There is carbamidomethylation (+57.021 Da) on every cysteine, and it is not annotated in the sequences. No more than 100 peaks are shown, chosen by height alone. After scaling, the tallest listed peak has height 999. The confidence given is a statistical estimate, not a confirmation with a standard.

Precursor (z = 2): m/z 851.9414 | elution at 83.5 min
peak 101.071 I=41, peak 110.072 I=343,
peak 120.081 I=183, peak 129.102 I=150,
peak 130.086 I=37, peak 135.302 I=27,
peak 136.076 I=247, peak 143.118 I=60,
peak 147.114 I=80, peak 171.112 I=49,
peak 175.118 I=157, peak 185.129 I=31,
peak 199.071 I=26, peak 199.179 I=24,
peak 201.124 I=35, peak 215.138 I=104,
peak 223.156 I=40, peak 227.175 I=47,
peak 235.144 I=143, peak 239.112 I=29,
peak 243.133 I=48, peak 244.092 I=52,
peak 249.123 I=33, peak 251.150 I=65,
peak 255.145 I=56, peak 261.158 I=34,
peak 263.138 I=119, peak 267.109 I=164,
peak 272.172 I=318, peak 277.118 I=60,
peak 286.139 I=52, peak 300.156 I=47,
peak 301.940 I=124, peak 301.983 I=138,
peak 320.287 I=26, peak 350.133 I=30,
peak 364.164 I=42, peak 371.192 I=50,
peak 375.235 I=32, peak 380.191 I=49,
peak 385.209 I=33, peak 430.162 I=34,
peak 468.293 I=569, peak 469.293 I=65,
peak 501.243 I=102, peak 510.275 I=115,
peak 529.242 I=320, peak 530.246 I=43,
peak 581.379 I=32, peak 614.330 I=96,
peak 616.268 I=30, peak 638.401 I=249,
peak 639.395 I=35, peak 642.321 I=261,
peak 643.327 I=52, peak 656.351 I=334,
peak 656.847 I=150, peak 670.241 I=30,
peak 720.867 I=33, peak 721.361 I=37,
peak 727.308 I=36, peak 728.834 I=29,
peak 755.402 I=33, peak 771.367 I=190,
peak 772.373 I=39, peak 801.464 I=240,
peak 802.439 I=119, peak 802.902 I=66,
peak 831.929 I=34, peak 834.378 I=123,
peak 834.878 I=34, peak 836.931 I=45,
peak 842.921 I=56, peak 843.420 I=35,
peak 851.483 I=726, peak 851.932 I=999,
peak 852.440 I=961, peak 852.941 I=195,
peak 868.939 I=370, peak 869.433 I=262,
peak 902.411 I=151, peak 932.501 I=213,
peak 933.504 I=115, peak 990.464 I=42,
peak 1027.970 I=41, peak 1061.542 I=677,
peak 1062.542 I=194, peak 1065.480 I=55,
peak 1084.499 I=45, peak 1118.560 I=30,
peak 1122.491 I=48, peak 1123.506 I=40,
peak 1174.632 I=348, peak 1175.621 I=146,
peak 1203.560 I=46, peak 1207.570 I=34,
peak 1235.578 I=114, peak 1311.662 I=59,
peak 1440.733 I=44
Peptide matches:
1) VYEHLEMYGIPVPR | 0.90
Modifications: none; Elemental formula: C79H119N19O21S; Mass error: +7.9 ppm; Bonds covered: 11 of 13; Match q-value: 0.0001
Peak assignments:
- 110.072: immonium H
- 136.076: immonium Y
- 143.118: int. GI-CO
- 171.112: int. GI
- 175.118: y1
- 215.138: int. LE-CO
- 223.156: int. HL-CO
- 235.144: a2
- 239.112: int. EH-CO
- 243.133: int. LE
- 251.150: int. HL
- 255.145: y2-NH3
- 263.138: b2
- 267.109: int. EH
- 272.172: y2
- 380.191: int. EHL
- 468.293: y4
- 469.293: y4+i
- 501.243: a4
- 529.242: b4
- 530.246: b4+i
- 581.379: y5
- 614.330: a5
- 638.401: y6
- 642.321: b5
- 643.327: b5+i
- 656.351: y11^2
- 656.847: y11^2+i
- 720.867: y12^2
- 771.367: b6
- 772.373: b6+i
- 801.464: y7
- 842.921: precursor-H2O^2
- 843.420: precursor-H2O^2+i
- 851.932: precursor^2
- 852.440: precursor^2+i
- 852.941: precursor^2+2i
- 902.411: b7
- 932.501: y8
- 933.504: y8+i
- 1061.542: y9
- 1062.542: y9+i
- 1065.480: b8
- 1122.491: b9
- 1174.632: y10
- 1235.578: b10
- 1440.733: y12

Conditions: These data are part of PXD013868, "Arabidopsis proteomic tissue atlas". Sample organism: Arabidopsis thaliana. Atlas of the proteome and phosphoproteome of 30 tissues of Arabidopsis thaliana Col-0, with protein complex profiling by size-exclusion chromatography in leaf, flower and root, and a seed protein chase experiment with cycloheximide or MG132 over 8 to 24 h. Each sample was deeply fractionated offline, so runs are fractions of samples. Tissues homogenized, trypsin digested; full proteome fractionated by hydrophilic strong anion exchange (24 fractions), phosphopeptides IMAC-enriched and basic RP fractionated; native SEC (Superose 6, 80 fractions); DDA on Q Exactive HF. Enzymatic digestion was performed using trypsin. Peptides were fragmented with HCD and the spectra were recorded on Q Exactive HF.